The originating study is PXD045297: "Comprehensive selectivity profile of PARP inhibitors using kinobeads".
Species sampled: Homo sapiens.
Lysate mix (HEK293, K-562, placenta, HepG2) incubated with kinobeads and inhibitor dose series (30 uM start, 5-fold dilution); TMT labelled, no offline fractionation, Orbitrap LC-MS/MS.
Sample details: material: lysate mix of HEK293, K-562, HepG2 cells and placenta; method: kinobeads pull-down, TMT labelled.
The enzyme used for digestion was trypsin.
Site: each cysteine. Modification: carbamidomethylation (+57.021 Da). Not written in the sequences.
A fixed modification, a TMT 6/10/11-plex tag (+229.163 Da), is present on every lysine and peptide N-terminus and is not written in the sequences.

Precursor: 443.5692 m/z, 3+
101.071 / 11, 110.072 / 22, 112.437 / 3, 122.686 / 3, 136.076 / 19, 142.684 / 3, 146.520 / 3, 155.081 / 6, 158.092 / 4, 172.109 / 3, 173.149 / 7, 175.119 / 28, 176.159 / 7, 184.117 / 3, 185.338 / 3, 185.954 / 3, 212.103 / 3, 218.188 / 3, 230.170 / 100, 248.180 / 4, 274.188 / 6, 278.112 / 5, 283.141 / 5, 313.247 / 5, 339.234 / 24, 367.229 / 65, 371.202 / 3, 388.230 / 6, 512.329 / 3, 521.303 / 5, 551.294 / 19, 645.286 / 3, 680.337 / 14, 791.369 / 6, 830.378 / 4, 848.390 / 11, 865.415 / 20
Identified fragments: y1 +R = 175.119; y2 +V = 274.188; y3 +N = 388.230; y4 +Y = 551.294; y5 +E = 680.337; y7 +GQ = 865.415; b1 +H = 367.229; b1++ = 184.117; b3 +PG = 521.303; y1-NH3 = 158.092; y3-NH3 = 371.202; y6-NH3 = 791.369; y7-NH3 = 848.390; a1 = 339.234; PG internal = 155.081; YN internal = 278.112; PGQ internal = 283.141; Imm-Q = 101.071; Imm-H = 110.072; Imm-Y = 136.076; tag ion = 230.170
Sequence: HPGQEYNVR (secure)
Calculated monoisotopic mass: 1327.6836 Da | Explained intensity: 86% | Bonds covered: 8 of 8 | Neutral mass: 1327.686 Da